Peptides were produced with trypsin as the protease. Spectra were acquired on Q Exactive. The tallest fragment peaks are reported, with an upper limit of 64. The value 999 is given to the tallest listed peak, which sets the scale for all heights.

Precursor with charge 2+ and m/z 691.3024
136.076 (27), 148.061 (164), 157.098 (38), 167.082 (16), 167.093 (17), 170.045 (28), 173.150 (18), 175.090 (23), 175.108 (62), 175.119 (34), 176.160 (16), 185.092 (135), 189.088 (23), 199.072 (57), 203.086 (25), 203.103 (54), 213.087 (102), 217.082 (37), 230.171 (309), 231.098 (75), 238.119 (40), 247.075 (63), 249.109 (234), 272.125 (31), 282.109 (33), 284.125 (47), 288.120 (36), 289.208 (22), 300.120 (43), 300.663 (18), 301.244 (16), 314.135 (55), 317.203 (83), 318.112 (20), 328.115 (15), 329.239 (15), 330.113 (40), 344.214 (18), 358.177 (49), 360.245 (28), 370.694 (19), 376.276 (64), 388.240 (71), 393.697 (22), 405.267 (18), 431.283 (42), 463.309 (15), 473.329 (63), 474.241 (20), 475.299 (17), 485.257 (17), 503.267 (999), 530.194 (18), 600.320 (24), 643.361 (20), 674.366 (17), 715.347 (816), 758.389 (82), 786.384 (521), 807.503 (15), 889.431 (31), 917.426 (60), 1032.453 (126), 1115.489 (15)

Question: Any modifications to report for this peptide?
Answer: Yes. Modification entry: a TMT 6/10/11-plex tag on the N-terminus.

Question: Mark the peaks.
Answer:
mz,ion
148.061,y1 +E
249.109,y2 +T
317.203,b1 +(tmt)-S
388.240,b2 +A
503.267,b3 +D
600.320,b4 +P
715.347,b5 +D
786.384,b6 +A
917.426,b7 +M
1032.453,b8 +D
231.098,y2-H2O
485.257,b3-H2O
1115.489,b9-H2O
289.208,a1
360.245,a2
758.389,a6
889.431,a7
175.090,AM-CO internal
175.108,TT-CO internal
185.092,DP-CO internal
189.088,DT-CO internal
199.072,DT-H2O internal
203.086,AM internal
203.103,TT internal
213.087,DP internal
217.082,DT internal
247.075,MD internal
284.125,ADP internal
318.112,DAM internal
328.115,DPD internal
530.194,PDAMD internal
230.171,tag ion

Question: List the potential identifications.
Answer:
  (tmt)-SADPDAMDTTE, very high, 99%

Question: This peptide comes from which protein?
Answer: RuvB-like protein 2 (RVB2, Q12464), residues 461 to 471.

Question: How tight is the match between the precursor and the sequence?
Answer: Against the calculated m/z of 691.3032, the error is -1.1 ppm.

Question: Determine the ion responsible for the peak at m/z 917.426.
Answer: m/z 917.426 is assigned as b7, that is, the first 7 residues (SADPDAM), charge 1+.